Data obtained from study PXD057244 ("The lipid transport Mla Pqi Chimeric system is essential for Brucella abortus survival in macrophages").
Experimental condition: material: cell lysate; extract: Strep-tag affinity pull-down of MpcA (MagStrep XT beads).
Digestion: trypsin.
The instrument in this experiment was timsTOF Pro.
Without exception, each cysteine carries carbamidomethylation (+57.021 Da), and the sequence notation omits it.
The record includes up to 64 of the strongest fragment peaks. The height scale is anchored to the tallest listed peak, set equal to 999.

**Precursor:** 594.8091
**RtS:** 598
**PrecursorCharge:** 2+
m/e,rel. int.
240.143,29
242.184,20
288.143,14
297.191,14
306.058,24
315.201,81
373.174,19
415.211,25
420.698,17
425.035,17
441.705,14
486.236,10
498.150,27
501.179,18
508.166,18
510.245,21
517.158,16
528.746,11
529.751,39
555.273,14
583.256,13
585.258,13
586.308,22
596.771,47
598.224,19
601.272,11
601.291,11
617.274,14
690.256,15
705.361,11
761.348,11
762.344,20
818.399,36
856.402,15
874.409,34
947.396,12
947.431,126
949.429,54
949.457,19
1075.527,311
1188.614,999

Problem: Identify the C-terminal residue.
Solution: Lysine, K.

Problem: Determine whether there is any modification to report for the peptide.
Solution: No, nothing to report.

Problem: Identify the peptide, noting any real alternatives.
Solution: IKEDDSSVPAK
Chance of being right: 99%
Next best: none found

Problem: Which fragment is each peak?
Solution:
mz,ion
315.201,y3
818.399,y8
947.431,y9
1075.527,y10
242.184,b2
601.291,b5
874.409,b8
486.236,b9++
297.191,y3-H2O
529.751,y10-NH3++
856.402,b8-H2O
1188.614,precursor

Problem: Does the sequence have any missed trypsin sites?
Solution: 1, namely after K2.